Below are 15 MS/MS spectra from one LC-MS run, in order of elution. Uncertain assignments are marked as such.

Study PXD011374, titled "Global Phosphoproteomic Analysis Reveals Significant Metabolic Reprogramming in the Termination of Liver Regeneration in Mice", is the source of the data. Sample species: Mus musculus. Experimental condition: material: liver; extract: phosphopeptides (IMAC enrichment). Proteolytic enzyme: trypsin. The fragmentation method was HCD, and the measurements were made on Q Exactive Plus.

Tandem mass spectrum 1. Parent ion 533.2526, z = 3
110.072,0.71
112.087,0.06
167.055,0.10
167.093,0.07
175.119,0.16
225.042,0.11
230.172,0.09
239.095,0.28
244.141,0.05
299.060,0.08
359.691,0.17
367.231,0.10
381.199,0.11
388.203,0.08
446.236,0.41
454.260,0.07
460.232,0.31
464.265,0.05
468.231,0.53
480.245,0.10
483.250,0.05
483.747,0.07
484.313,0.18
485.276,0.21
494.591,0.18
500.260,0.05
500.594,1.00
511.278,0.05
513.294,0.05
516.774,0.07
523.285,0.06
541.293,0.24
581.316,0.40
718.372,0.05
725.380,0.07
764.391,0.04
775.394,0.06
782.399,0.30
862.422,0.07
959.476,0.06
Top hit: (tmt)-HSSPSGHLSHS(ph)R (confident)
Mods: a TMT 6/10/11-plex tag on the N-terminus and phosphorylation on S11 | Elemental formula: C60[13C]4H102N22[15N]O23P | Precursor mass error: -0.1 ppm
Matched peaks: immonium H (110.07), immonium R-NH3 (112.09), y1+ (175.12), intact tag (230.17), y2-H3PO4+ (244.14), y6-H3PO4++ (359.69), b1+ (367.23), y3-H3PO4+ (381.20), y7-H3PO4++ (388.20), b2+ (454.26), b7++ (460.23), y4-H3PO4+ (468.23), y9-H3PO4++ (480.25), parent-H3PO4+++ (500.59), a3+ (513.29), b8++ (516.77), b3-H2O+ (523.29), b3+ (541.29), y5-H3PO4+ (581.32), y6-H3PO4+ (718.37), b5+ (725.38), b6-H2O+ (764.39), y7-H3PO4+ (775.39), b6+ (782.40), y8-H3PO4+ (862.42), y9-H3PO4+ (959.48)

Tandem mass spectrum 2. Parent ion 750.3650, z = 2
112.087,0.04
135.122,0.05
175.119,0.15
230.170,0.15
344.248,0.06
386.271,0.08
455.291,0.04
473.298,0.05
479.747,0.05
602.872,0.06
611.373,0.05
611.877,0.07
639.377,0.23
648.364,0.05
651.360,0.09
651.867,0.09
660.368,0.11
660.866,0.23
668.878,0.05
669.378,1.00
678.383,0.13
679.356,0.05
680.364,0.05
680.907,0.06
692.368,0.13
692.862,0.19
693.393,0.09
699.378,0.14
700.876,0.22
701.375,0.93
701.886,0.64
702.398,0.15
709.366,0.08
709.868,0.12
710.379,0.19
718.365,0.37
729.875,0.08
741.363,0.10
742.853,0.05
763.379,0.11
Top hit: (tmt)-RSPS(ph)PM(ox)GTSVR (leaning); (tmt)-RS(ph)PSPM(ox)GTSVR (doubtful)
Too few site-determining ions to place the modification firmly.
Matched peaks for the leading candidate: immonium R-NH3 (112.09), y1+ (175.12), intact tag (230.17), b1+ (386.27), b2-H2O+ (455.29), b2+ (473.30), b4-H3PO4+ (639.38), y7-CH4SO+ (699.38), parent-H3PO4++ (701.38), parent-CH4SO++ (718.37), parent-H2O++ (741.36), y7+ (763.38)

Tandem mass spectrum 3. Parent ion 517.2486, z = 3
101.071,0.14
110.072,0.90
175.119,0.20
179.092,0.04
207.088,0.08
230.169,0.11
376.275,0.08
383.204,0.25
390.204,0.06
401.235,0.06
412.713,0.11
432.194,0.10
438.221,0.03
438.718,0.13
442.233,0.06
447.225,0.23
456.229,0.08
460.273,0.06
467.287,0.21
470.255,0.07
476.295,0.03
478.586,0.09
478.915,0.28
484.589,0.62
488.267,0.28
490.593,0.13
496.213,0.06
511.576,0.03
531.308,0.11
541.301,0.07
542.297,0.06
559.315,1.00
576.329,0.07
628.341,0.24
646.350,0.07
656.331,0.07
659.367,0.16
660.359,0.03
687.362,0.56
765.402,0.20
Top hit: (tmt)-GNSAQHS(ph)PSSLR (fairly confident)
Mods: a TMT 6/10/11-plex tag on the N-terminus and phosphorylation on S7 | Elemental formula: C57[13C]4H102N20[15N]O24P | Precursor mass error: -0.6 ppm | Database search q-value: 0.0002
Matched peaks: immonium Q (101.07), immonium H (110.07), y1+ (175.12), intact tag (230.17), y7-H3PO4++ (383.20), b2+ (401.24), b6++ (412.71), y7++ (432.19), b7-H3PO4++ (447.23), a3+ (460.27), b3-H2O+ (470.26), parent-H3PO4+++ (484.59), b3+ (488.27), b7++ (496.21), parent-NH3+++ (511.58), y5-NH3+ (542.30), y6-H3PO4+ (628.34), a5+ (659.37), b5+ (687.36), y7-H3PO4+ (765.40)

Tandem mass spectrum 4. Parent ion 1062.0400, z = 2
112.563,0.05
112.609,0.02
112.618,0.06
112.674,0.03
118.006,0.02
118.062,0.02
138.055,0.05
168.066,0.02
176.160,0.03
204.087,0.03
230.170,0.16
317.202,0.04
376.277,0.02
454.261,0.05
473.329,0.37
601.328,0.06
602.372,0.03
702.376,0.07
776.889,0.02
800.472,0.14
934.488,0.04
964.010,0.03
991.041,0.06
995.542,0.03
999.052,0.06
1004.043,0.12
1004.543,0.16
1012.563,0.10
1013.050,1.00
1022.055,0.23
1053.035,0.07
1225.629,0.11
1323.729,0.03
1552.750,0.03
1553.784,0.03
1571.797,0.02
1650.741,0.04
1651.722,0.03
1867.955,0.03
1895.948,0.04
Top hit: (tmt)-SHFTPNSRS(ph)PTEPK(tmt) (fairly confident); (tmt)-SHFTPNS(ph)RSPTEPK(tmt) (doubtful)
Too few site-determining ions to place the modification firmly.
Mods: a TMT 6/10/11-plex tag on the N-terminus, phosphorylation on S9 and a TMT 6/10/11-plex tag on K14 | Elemental formula: C84[13C]8H146N23[15N]2O30P | Precursor mass error: +1.9 ppm | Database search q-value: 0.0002
Matched peaks for the leading candidate: intact tag (230.17), b1+ (317.20), y1+ (376.28), b2+ (454.26), y2+ (473.33), b3+ (601.33), y3+ (602.37), b4+ (702.38), b12-H3PO4++ (776.89), y5+ (800.47), parent-H3PO4++ (1013.05), parent-H2O++ (1053.04), b9-H3PO4+ (1225.63), y10-H3PO4+ (1323.73), b12+ (1650.74)

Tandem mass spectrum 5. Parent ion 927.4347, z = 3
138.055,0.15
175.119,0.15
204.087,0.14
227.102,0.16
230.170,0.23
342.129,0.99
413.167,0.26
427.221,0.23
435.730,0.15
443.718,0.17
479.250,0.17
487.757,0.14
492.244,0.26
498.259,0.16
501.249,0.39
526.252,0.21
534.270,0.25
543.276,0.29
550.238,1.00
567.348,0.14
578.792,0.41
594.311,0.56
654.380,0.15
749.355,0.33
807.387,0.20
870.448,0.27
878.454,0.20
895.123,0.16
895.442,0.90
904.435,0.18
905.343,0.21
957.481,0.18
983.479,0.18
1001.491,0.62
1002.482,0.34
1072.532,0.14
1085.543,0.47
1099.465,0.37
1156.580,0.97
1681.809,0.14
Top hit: (tmt)-HSLSSESQAPEDIAPPGSS(ph)PHANR (fairly confident); (tmt)-HSLSSESQAPEDIAPPGS(ph)SPHANR (doubtful)
Too few site-determining ions to place the modification firmly.
Mods: a TMT 6/10/11-plex tag on the N-terminus and phosphorylation on S19 | Elemental formula: C110[13C]4H180N34[15N]O44P | Precursor mass error: +2.1 ppm
Matched peaks for the leading candidate: y1+ (175.12), PE internal (227.10), intact tag (230.17), PED internal (342.13), APED internal (413.17), b6++ (435.73), b7++ (479.25), y10-H3PO4++ (501.25), PEDIA internal (526.25), b8-H2O++ (534.27), b8++ (543.28), y10++ (550.24), b3+ (567.35), b9++ (578.79), y5+ (594.31), b4+ (654.38), b12++ (749.36), y8-H3PO4+ (807.39), b6+ (870.45), y9-H3PO4+ (904.44), b7+ (957.48), y10-H3PO4+ (1001.49), y11-H3PO4+ (1072.53), b8+ (1085.54), y10+ (1099.47), b9+ (1156.58), b14+ (1681.81)

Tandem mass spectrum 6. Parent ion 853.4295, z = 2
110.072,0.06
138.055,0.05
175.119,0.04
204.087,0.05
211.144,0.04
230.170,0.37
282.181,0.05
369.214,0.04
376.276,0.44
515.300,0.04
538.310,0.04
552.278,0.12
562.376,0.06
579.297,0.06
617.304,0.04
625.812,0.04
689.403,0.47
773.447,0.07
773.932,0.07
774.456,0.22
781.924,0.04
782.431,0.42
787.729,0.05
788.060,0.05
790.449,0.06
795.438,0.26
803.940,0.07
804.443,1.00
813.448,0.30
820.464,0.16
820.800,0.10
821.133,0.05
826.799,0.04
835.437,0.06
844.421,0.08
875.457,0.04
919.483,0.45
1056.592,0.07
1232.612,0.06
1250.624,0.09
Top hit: (tmt)-FSDRT(ph)TPTDK(tmt) (leaning); (tmt)-FSDRTT(ph)PTDK(tmt) (doubtful)
Too few site-determining ions to place the modification firmly.
Matched peaks for the leading candidate: intact tag (230.17), y1+ (376.28), y7-H3PO4++ (515.30), b3+ (579.30), y4+ (689.40), y5+ (790.45), parent-H3PO4++ (804.44), parent-H2O++ (844.42), b6-H3PO4+ (919.48), b9-H3PO4+ (1232.61)

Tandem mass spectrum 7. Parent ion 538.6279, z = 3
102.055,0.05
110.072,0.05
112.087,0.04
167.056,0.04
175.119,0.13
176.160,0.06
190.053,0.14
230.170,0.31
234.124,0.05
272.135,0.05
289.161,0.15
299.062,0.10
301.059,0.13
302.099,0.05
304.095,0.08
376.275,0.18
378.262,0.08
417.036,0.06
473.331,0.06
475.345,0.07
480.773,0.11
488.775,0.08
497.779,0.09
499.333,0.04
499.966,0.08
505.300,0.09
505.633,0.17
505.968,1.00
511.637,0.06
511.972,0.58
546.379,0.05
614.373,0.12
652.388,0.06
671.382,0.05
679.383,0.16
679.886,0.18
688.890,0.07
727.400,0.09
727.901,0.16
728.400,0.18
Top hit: (tmt)-VK(tmt)S(ph)LETENR (leaning); (tmt)-VK(tmt)SLET(ph)ENR (doubtful)
Too few site-determining ions to place the modification firmly.
Matched peaks for the leading candidate: immonium E (102.06), immonium R-NH3 (112.09), y1+ (175.12), intact tag (230.17), y2-NH3+ (272.14), y2+ (289.16), b3-H3PO4++ (378.26), b5-H3PO4++ (499.33), parent-H3PO4+++ (505.97), b7-H3PO4++ (614.37), b8-H3PO4++ (671.38)

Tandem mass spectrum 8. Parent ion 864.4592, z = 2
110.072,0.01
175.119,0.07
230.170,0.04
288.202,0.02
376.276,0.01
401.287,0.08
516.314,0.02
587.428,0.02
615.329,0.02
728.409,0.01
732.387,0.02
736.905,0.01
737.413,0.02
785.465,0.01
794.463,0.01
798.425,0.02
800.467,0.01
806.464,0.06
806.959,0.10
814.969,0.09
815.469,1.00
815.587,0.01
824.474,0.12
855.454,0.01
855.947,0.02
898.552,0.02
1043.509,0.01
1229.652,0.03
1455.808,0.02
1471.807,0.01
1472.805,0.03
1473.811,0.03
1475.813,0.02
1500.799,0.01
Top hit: (tmt)-K(tmt)NQS(ph)SEDILR (confident)
Mods: a TMT 6/10/11-plex tag on the N-terminus, a TMT 6/10/11-plex tag on K1 and phosphorylation on S4 | Elemental formula: C64[13C]8H125N18[15N]2O26P | Precursor mass error: +1.0 ppm | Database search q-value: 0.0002
Matched peaks: y1+ (175.12), intact tag (230.17), y2+ (288.20), y3+ (401.29), y4+ (516.31), b1+ (587.43), b7-H3PO4++ (615.33), b9-H3PO4++ (728.41), y6+ (732.39), parent-H3PO4++ (815.47), parent-H2O++ (855.45), parent-NH3++ (855.95), b4-H3PO4+ (898.55), y9-H3PO4+ (1043.51), b7-H3PO4+ (1229.65), b9-H3PO4+ (1455.81)

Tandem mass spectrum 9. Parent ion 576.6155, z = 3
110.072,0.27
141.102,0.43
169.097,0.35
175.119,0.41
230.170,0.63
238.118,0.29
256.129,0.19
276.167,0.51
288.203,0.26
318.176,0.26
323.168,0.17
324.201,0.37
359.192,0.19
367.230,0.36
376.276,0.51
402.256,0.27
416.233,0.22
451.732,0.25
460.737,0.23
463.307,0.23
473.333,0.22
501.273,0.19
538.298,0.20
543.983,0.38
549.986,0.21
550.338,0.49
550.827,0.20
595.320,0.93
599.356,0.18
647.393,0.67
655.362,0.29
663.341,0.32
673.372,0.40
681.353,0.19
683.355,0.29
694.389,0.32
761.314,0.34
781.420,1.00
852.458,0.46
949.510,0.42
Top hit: (tmt)-HSS(ph)GTPASVGSLYR (tentative); (tmt)-HS(ph)SGTPASVGSLYR (doubtful); (tmt)-HSSGT(ph)PASVGSLYR (doubtful)
Too few site-determining ions to place the modification firmly.
Matched peaks for the leading candidate: immonium H (110.07), y1+ (175.12), intact tag (230.17), GTP-H2O internal (238.12), GTP internal (256.13), b1+ (367.23), y4+ (538.30), y5+ (595.32), b5-H3PO4+ (681.35), y6+ (694.39), b5-H2O+ (761.31), y7+ (781.42), y8+ (852.46), y9+ (949.51)

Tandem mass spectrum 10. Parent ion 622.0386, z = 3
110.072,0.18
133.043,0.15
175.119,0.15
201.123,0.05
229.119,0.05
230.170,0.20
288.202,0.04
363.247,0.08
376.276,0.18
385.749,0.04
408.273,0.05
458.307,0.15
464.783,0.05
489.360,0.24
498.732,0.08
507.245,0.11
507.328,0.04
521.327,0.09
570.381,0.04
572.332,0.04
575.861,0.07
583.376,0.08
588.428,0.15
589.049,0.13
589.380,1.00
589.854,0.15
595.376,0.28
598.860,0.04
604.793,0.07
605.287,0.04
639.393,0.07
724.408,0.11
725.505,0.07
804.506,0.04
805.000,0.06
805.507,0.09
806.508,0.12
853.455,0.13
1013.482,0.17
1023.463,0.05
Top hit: (tmt)-K(tmt)NS(ph)ASLHVLK(tmt) (fairly confident); (tmt)-K(tmt)NSAS(ph)LHVLK(tmt) (doubtful)
Too few site-determining ions to place the modification firmly.
Mods: a TMT 6/10/11-plex tag on the N-terminus, a TMT 6/10/11-plex tag on K1, phosphorylation on S3 and a TMT 6/10/11-plex tag on K10 | Elemental formula: C72[13C]12H146N18[15N]3O23P | Precursor mass error: -0.6 ppm | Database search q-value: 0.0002
Matched peaks for the leading candidate: immonium H (110.07), SL internal (201.12), intact tag (230.17), y4++ (363.25), y1+ (376.28), b3-H3PO4++ (385.75), b5-H3PO4++ (464.78), y2+ (489.36), b6-H3PO4++ (521.33), y3+ (588.43), parent-H3PO4+++ (589.38), b7-H3PO4++ (589.85), b8-H3PO4++ (639.39)

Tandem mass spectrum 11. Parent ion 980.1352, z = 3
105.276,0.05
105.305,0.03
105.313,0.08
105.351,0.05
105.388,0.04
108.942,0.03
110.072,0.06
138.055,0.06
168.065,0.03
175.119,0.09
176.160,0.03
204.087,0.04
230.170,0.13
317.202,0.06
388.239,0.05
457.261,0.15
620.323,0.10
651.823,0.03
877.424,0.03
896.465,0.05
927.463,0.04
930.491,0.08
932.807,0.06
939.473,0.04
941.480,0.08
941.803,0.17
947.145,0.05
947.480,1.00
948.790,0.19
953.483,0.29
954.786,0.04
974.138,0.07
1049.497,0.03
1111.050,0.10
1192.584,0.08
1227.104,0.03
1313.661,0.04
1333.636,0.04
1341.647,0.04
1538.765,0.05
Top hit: (tmt)-SAS(ph)YPC(cam)ATPRPGAPETTALHGGFQR (fairly confident)
Mods: a TMT 6/10/11-plex tag on the N-terminus, phosphorylation on S3 and carbamidomethylation on C6 | Elemental formula: C121[13C]4H194N36[15N]O41PS | Precursor mass error: +1.4 ppm | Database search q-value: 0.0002
Matched peaks: immonium H (110.07), y1+ (175.12), intact tag (230.17), b1+ (317.20), b2+ (388.24), b3-H3PO4+ (457.26), b4-H3PO4+ (620.32), b10-H3PO4++ (651.82), y17++ (896.47), parent-H3PO4+++ (947.48), parent-H2O+++ (974.14), b8-H3PO4+ (1049.50), y21++ (1111.05), y22++ (1192.58), y12+ (1313.66), y15+ (1538.77)

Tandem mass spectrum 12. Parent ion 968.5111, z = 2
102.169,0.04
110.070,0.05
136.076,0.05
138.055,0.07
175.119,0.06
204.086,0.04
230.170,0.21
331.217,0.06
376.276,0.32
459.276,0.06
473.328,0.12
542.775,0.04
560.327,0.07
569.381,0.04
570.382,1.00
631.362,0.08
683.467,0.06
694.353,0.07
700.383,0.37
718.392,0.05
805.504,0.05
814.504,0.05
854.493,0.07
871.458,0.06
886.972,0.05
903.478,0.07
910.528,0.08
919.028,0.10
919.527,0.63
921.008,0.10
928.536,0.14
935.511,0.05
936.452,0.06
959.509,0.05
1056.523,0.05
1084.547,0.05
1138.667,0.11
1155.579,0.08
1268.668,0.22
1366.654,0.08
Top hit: (tmt)-TGATAS(ph)PSAEALPPK(tmt) (fairly confident); (tmt)-TGATASPS(ph)AEALPPK(tmt) (doubtful)
Too few site-determining ions to place the modification firmly.
Mods: a TMT 6/10/11-plex tag on the N-terminus, phosphorylation on S6 and a TMT 6/10/11-plex tag on K15 | Elemental formula: C76[13C]8H141N18[15N]2O29P | Precursor mass error: -2.2 ppm | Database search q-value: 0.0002
Matched peaks for the leading candidate: intact tag (230.17), b1+ (331.22), y1+ (376.28), b3+ (459.28), y2+ (473.33), b4+ (560.33), y3+ (570.38), b5+ (631.36), y4+ (683.47), b6-H3PO4+ (700.38), parent-H3PO4++ (919.53), parent-H2O++ (959.51), b10-H3PO4+ (1084.55), y9+ (1138.67), b11-H3PO4+ (1155.58), b12-H3PO4+ (1268.67), b12+ (1366.65)

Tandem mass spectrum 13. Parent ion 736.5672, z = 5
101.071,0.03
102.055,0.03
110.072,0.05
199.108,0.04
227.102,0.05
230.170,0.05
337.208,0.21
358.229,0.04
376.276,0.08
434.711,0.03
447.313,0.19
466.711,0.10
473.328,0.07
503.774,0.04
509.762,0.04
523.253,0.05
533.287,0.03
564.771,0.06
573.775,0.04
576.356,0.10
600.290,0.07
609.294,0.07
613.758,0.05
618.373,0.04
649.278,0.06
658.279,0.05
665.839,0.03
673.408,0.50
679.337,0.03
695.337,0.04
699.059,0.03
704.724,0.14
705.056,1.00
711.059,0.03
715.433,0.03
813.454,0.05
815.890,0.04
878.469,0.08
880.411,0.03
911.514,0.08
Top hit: (tmt)-SFS(ph)M(ox)HDLTAIQGDEPVGHRPYQTLPEAK(tmt) (tentative); (tmt)-S(ph)FSM(ox)HDLTAIQGDEPVGHRPYQTLPEAK(tmt) (doubtful)
Too few site-determining ions to place the modification firmly.
Matched peaks for the leading candidate: immonium Q (101.07), immonium E (102.06), immonium H (110.07), EP-CO internal (199.11), EP internal (227.10), intact tag (230.17), y4++ (337.21), y1+ (376.28), y2+ (447.31), b6-H3PO4++ (466.71), b7-H3PO4++ (523.25), b3-H3PO4+ (533.29), b8-H3PO4++ (573.78), y3+ (576.36), b9-H3PO4++ (609.29), b8-H2O++ (613.76), b9-H2O++ (649.28), b9++ (658.28), b10-H3PO4++ (665.84), y4+ (673.41), y12++ (813.45), b13-H3PO4++ (815.89), b14-H3PO4++ (880.41), y14++ (911.51)

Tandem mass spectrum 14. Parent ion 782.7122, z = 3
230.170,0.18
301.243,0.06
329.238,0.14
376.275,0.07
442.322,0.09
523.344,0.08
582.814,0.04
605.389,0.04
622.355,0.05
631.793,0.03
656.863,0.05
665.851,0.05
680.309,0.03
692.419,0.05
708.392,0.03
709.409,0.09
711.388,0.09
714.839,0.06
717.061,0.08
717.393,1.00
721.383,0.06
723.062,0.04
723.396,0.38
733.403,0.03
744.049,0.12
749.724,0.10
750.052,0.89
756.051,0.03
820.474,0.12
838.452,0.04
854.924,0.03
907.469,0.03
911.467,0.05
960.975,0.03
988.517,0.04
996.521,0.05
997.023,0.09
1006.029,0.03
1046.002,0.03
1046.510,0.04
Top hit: (tmt)-VIYSQPS(ph)TRS(ph)EGEFK(tmt) (fairly confident); (tmt)-VIYSQPS(ph)T(ph)RSEGEFK(tmt) (doubtful)
Too few site-determining ions to place the modification firmly.
Mods: a TMT 6/10/11-plex tag on the N-terminus, phosphorylation on S7, phosphorylation on S10 and a TMT 6/10/11-plex tag on K15 | Elemental formula: C92[13C]8H160N22[15N]2O36P2 | Precursor mass error: +1.5 ppm
Matched peaks for the leading candidate: intact tag (230.17), a1+ (301.24), b1+ (329.24), y1+ (376.28), b2+ (442.32), y2+ (523.34), y8-H3PO4++ (582.81), b3+ (605.39), b9-H3PO4++ (622.36), b4+ (692.42), y4+ (709.41), y10-H3PO4++ (714.84), parent-H3PO4+++ (750.05), b5+ (820.47), y5+ (838.45), y6-H3PO4+ (907.47)

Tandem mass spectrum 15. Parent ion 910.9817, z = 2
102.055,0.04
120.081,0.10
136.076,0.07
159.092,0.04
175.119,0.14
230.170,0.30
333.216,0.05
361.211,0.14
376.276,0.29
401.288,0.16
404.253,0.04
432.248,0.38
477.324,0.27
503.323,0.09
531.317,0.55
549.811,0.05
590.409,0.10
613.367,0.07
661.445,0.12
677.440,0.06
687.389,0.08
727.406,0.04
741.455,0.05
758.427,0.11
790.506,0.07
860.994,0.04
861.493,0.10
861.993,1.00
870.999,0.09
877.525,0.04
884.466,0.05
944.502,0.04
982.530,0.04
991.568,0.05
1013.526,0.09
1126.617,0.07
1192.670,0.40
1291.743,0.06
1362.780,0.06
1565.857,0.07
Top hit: (tmt)-MAVPIS(ph)VSNPDLLR (tentative); (tmt)-MAVPISVS(ph)NPDLLR (tentative)
Too few site-determining ions to place the modification firmly.
Matched peaks for the leading candidate: y1+ (175.12), intact tag (230.17), a1+ (333.22), b1+ (361.21), y3+ (401.29), a2+ (404.25), b2+ (432.25), a3+ (503.32), b3+ (531.32), y5+ (613.37), y6+ (727.41), b5+ (741.46), parent-H3PO4++ (861.99), y9-H3PO4+ (982.53), y11-H3PO4+ (1192.67), y12-H3PO4+ (1291.74), y13-H3PO4+ (1362.78)